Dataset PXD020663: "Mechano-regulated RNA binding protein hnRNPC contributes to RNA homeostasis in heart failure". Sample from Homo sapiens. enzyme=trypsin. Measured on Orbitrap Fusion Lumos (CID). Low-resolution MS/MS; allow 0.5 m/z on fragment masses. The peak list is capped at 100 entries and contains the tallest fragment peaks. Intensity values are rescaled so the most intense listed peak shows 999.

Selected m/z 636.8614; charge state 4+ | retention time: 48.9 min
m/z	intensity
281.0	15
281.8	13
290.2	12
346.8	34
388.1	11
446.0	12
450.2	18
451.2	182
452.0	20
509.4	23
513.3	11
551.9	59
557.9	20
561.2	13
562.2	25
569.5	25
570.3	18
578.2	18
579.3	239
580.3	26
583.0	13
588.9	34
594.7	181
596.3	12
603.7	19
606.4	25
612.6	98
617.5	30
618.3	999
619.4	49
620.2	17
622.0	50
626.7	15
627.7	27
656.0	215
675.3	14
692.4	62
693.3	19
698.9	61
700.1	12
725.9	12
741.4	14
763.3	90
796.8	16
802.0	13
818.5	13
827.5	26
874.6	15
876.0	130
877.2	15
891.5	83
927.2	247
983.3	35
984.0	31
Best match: [+304.2071]-C[+57.0215]K[+304.2071]QLEEEQQALQK[+304.2071] 99%
Modifications: a TMTpro tag on the N-terminus, carbamidomethylation on C1, a TMTpro tag on K2 and a TMTpro tag on K13 | Error: -1.3 ppm | Intensity explained: 62% | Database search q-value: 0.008 | Taxon: Homo sapiens | Residues whose order the peaks leave open: C1-E6, Q9-A10
Identified fragments: {"451.2": "y1", "579.3": "y2", "692.4": "y3", "346.8": "y3++", "891.5": "y5", "698.9": "b6++", "763.3": "b7++", "827.5": "b8++", "927.2": "b10++", "618.3": "b10+++", "984.0": "b11++", "562.2": "y2-NH3", "452.0": "y1 iso1", "580.3": "y2 iso1", "693.3": "y3 iso1"}